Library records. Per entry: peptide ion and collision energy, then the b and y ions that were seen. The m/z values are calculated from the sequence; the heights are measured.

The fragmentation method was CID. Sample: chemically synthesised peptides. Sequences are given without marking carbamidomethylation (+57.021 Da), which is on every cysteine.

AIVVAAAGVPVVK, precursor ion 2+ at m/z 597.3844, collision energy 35
246.18 [3] <y2>
284.20 [3] <b3>
383.27 [3] <b4>
442.30 [100] <y4>
454.30 [7] <b5>
455.79 [2] <y10 2+>
505.32 [3] <y11 2+>
525.34 [16] <b6>
541.37 [14] <y5>
653.40 [15] <b8>
669.43 [14] <y7>
740.47 [12] <y8>
752.47 [82] <b9>
811.50 [8] <y9>
910.57 [4] <y10>
948.59 [3] <b11>
1009.64 [1] <y11>
1047.66 [9] <b12>

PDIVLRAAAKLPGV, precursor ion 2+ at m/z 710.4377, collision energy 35
272.16 [49] <y3>
326.17 [2] <b3>
385.24 [16] <y4>
425.24 [2] <b4>
498.32 [1] <y10 2+>
513.34 [4] <y5>
518.32 [12] <b10 2+>
538.32 [1] <b5>
574.86 [36] <b11 2+>
584.38 [5] <y6>
604.40 [52] <y12 2+>
623.39 [11] <b12 2+>
651.90 [4] <b13 2+>
655.41 [2] <y7>
661.91 [8] <y13 2+>
694.42 [4] <b6>
765.46 [2] <b7>
836.50 [9] <b8>
882.55 [2] <y9>
907.54 [13] <b9>
995.64 [2] <y10>
1035.63 [33] <b10>
1094.70 [1] <y11>
1148.71 [100] <b11>

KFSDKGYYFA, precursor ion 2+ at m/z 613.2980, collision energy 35
237.12 [16] <y2>
363.20 [7] <b3>
400.19 [6] <y3>
413.71 [2] <b7 2+>
475.72 [2] <y8 2+>
478.23 [15] <b4>
495.24 [13] <b8 2+>
549.25 [3] <y9 2+>
563.25 [4] <y4>
568.77 [100] <b9 2+>
606.32 [7] <b5>
663.35 [4] <b6>
748.37 [10] <y6>
826.41 [28] <b7>
863.39 [18] <y7>
950.43 [1] <y8>
989.47 [50] <b8>
1136.54 [2] <b9>

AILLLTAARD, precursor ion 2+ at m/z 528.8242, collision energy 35
185.13 [5] <b2>
290.15 [10] <y2>
298.21 [11] <b3>
361.18 [17] <y3>
411.30 [26] <b4>
432.22 [20] <y4>
436.76 [7] <y8 2+>
462.31 [100] <b9 2+>
493.31 [3] <y9 2+>
533.27 [2] <y5>
625.43 [12] <b6>
646.35 [24] <y6>
696.47 [12] <b7>
759.44 [11] <y7>
767.50 [10] <b8>
872.52 [9] <y8>
923.60 [7] <b9>

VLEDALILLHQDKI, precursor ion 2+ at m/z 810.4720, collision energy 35
260.20 [5] <y2>
342.20 [3] <b3>
375.22 [4] <y3>
457.23 [7] <b4>
503.28 [14] <y4>
528.27 [14] <b5>
582.36 [6] <y10 2+>
623.36 [17] <b11 2+>
639.87 [12] <y11 2+>
640.34 [82] <y5>
641.35 [52] <b6>
680.88 [2] <b12 2+>
704.40 [30] <y12 2+>
744.92 [8] <b13 2+>
753.43 [85] <y6>
754.43 [66] <b7>
760.94 [17] <y13 2+>
866.51 [100] <y7>
867.52 [61] <b8>
979.59 [68] <y8>
980.60 [44] <b9>
1092.68 [35] <y9>
1117.66 [26] <b10>
1163.71 [18] <y10>
1245.72 [15] <b11>
1278.74 [13] <y11>
1360.75 [31] <b12>
1407.78 [15] <y12>

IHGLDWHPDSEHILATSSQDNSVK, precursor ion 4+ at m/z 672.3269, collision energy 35
251.15 [19] <b2>
308.17 [3] <b3>
333.21 [4] <y3>
361.68 [1] <b6 2+>
389.19 [4] <y7 2+>
430.21 [15] <b7 2+>
432.71 [3] <y8 2+>
447.26 [12] <y4>
475.55 [19] <b12 3+>
478.74 [3] <b8 2+>
483.23 [5] <y9 2+>
510.26 [4] <y14 3+>
513.24 [78] <b13 3+>
536.28 [89] <b5>
539.27 [7] <y15 3+>
550.94 [88] <b14 3+>
562.28 [18] <y5>
575.29 [100] <y11 2+>
577.61 [4] <y16 3+>
579.77 [5] <b10 2+>
608.30 [43] <b16 3+>
609.96 [12] <y17 3+>
631.83 [16] <y12 2+>
637.31 [15] <b17 3+>
644.29 [64] <b11 2+>
655.65 [35] <y18 3+>
666.32 [11] <b18 3+>
690.34 [19] <y6>
709.01 [8] <b19 3+>
712.82 [89] <b12 2+>
717.67 [96] <y19 3+>
722.36 [8] <b6>
747.35 [14] <b20 3+>
756.02 [7] <y20 3+>
764.88 [3] <y14 2+>
769.36 [32] <b13 2+>
777.37 [41] <y7>
785.36 [11] <b21 3+>
793.71 [1] <y21 3+>
808.40 [12] <y15 2+>
812.72 [27] <y22 3+>
814.38 [14] <b22 3+>
825.90 [15] <b14 2+>
847.40 [8] <b23 3+>
858.41 [5] <y23 3+>
859.42 [12] <b7>
861.42 [18] <b15 2+>
864.41 [45] <y8>
865.91 [8] <y16 2+>
911.95 [4] <b16 2+>
914.44 [41] <y17 2+>
965.45 [49] <y9>
982.97 [3] <y18 2+>
1036.49 [55] <y10>
1063.01 [1] <b19 2+>
1071.50 [3] <b9>
1133.52 [3] <y20 2+>
1149.57 [19] <y11>

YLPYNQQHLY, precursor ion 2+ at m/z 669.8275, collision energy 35
277.15 [3] <b2>
432.22 [2] <y3>
531.75 [100] <y8 2+>
579.29 [4] <b9 2+>
588.30 [1] <y9 2+>
651.31 [2] <b5>
802.38 [3] <y6>
1062.50 [14] <y8>
1157.57 [1] <b9>

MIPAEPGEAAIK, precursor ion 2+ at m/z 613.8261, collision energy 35
245.13 [2] <b2>
491.76 [100] <y10 2+>
542.26 [2] <b5>
685.39 [3] <y7>
982.52 [9] <y10>

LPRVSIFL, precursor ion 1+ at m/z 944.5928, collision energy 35
367.25 [4] <b3>
466.31 [3] <b4>
553.35 [4] <b5>
666.43 [9] <b6>
734.46 [45] <y6>
813.50 [31] <b7>
831.51 [100] <y7>

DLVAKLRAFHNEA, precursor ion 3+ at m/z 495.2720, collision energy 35
229.12 [30] <b2>
328.19 [11] <b3>
333.14 [5] <y3>
399.22 [5] <b4>
422.71 [38] <y7 2+>
470.20 [8] <y4>
479.25 [8] <y8 2+>
543.30 [19] <y9 2+>
576.34 [35] <b10 2+>
578.81 [65] <y10 2+>
628.35 [100] <y11 2+>
633.36 [32] <b11 2+>
697.88 [14] <b12 2+>